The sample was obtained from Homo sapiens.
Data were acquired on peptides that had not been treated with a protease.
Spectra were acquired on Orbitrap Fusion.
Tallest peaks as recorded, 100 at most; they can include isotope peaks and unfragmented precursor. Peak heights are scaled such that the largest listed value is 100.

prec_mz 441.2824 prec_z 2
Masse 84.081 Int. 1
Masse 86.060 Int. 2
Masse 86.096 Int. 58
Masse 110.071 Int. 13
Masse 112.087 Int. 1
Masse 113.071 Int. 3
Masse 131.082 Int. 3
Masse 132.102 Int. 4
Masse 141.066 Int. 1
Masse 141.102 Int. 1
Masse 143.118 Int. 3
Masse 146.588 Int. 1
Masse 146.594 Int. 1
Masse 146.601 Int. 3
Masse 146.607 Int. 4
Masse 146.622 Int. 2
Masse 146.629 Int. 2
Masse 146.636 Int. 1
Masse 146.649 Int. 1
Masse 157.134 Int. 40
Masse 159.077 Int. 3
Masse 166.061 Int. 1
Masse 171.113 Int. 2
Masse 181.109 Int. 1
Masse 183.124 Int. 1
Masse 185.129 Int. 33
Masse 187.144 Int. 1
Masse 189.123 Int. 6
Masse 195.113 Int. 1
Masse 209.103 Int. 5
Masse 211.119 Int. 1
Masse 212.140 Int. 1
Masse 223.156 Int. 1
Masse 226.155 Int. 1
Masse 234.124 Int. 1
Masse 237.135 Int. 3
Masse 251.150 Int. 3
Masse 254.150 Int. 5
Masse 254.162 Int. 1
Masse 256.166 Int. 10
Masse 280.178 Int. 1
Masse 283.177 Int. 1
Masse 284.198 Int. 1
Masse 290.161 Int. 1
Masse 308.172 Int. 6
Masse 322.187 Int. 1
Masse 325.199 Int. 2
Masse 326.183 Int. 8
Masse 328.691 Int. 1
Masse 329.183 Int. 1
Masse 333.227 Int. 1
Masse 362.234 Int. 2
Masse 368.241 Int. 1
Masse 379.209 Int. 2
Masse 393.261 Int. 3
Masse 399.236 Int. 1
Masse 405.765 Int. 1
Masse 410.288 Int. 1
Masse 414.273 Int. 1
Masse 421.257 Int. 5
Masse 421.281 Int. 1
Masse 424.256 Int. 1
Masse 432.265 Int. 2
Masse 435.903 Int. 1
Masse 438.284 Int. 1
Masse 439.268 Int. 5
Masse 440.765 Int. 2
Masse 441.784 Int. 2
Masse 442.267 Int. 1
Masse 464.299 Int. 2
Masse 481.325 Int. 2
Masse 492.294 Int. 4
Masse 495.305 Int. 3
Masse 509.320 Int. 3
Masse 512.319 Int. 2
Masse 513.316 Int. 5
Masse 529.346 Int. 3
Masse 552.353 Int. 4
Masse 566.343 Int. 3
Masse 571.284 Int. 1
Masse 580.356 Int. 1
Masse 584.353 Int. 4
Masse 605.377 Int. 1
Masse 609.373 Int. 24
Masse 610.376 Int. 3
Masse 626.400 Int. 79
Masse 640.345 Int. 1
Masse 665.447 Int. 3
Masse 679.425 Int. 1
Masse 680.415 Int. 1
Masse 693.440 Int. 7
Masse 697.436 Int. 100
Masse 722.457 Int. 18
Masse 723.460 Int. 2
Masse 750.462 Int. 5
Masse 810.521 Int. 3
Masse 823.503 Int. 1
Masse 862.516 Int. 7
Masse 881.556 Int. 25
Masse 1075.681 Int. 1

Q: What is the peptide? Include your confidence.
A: ALAPRALGL [99%]

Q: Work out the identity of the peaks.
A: y7 (697.436) | y6 (626.400) | immonium L/I (86.096) | a2 (157.134) | b2 (185.129) | p (881.556) | y6-NH3 (609.373) | b3 (256.166) | b7 (693.440) | y2 (189.123) | b8 (750.462) | y1 (132.102) | b5-NH3 (492.294) | b5 (509.320) | a7 (665.447) | y6-NH3 M+1 (610.376) | y8 (810.521) | int. PRALG (495.305) | y5 (529.346) | a5 (481.325) | int. APR (325.199) | y2-H2O (171.113) | y5-NH3 (512.319) | int. PR (254.162) | int. LAPR (438.284) | b6 (580.356) | immonium R-NH3 (112.087) | y8++ (405.765) | y7-NH3 (680.415) | y3-H2O (284.198)
Likely also present: GTIGLIHAV, charge 2, m/z 440.77; its peaks: b2 (159.077) | y3 (326.183) | b4 (329.183) | y4 (439.268) | b5 (442.267) | y5 (552.353) | y7 (722.457) | y8 (823.503)